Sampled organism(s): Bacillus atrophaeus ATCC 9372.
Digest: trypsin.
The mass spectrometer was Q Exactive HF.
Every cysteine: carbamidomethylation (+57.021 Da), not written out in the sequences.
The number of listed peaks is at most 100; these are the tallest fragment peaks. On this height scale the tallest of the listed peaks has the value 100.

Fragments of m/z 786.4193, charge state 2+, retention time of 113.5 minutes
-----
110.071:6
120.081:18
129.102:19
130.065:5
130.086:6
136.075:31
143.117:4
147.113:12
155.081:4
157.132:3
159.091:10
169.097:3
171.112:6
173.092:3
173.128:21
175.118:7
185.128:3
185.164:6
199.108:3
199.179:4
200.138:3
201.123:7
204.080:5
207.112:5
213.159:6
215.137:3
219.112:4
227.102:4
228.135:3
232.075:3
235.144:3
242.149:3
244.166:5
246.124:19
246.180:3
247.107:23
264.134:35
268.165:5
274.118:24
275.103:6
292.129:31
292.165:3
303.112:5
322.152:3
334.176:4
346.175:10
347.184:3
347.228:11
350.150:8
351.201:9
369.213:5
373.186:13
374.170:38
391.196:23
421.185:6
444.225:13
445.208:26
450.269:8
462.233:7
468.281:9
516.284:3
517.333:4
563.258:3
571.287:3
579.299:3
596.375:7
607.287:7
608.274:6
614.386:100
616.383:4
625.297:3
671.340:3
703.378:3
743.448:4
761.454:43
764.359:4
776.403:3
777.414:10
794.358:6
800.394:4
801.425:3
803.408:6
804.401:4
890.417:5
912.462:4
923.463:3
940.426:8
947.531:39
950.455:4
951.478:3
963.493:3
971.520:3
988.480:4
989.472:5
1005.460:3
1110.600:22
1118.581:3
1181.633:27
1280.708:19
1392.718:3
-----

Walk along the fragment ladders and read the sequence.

For the precursor at m/z 786.4193 in charge state 2+, the neutral mass is 1570.824 Da.

Here is the y series, read from the C-terminus and starting from water plus a proton (19.018):
y1 147.113: +128.095 = K
y2 246.180: +99.067 = V
y3 347.228: +101.048 = T
y5 517.333: +170.105 = maybe A + V, or G + L/I; order not shown
y6 614.386: +97.053 = P
y7 761.454: +147.068 = F
y8 947.531: +186.077 = W
y9 1110.600: +163.069 = Y
y10 1181.633: +71.033 = A
y11 1280.708: +99.075 = V
MH+ exceeds the last y ion by 291.12, corresponding to maybe Q + Y; order not shown

From a start of one proton (1.007), the b ions read from the N-terminal end:
b2 292.129: +291.122 = maybe Q + Y; order not shown
b3 391.196: +99.067 = V
b4 462.233: +71.037 = A
b5 625.297: +163.064 = Y

From these steps alone: (291.122 Da)VAYWFP(170.105 Da)TVK.

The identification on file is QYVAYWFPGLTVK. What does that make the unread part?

291.122 = QY (calculated 291.122)
170.105 = GL (calculated 170.106)
Peptide mass: 1570.818 Da (calculated).

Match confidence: confident
What each peak is: [(120.08, "Imm-F"), (129.10, "y1-H2O"), (130.09, "y1-NH3"), (136.08, "Imm-Y"), (143.12, "internal-VA-CO"), (147.11, "y1"), (155.08, "internal-PG"), (159.09, "Imm-W"), (171.11, "internal-VA"), (173.13, "internal-TV-CO"), (201.12, "internal-TV"), (215.14, "internal-LT"), (246.18, "y2"), (264.13, "a2"), (268.17, "internal-PGL"), (274.12, "b2-H2O"), (275.10, "b2-NH3"), (292.13, "b2"), (322.15, "internal-YW-CO"), (334.18, "internal-YVA"), (347.23, "y3"), (350.15, "internal-YW"), (369.21, "internal-PGLT"), (373.19, "b3-H2O"), (374.17, "b3-NH3"), (391.20, "b3"), (421.19, "internal-AYW"), (444.23, "b4-H2O"), (445.21, "b4-NH3"), (462.23, "b4"), (468.28, "internal-PGLTV"), (517.33, "y5"), (596.38, "y6-H2O"), (607.29, "b5-H2O"), (608.27, "b5-NH3"), (614.39, "y6"), (625.30, "b5"), (743.45, "y7-H2O"), (761.45, "y7"), (777.41, "prec-H2O++"), (940.43, "b7-H2O"), (947.53, "y8"), (1110.60, "y9"), (1181.63, "y10"), (1280.71, "y11")]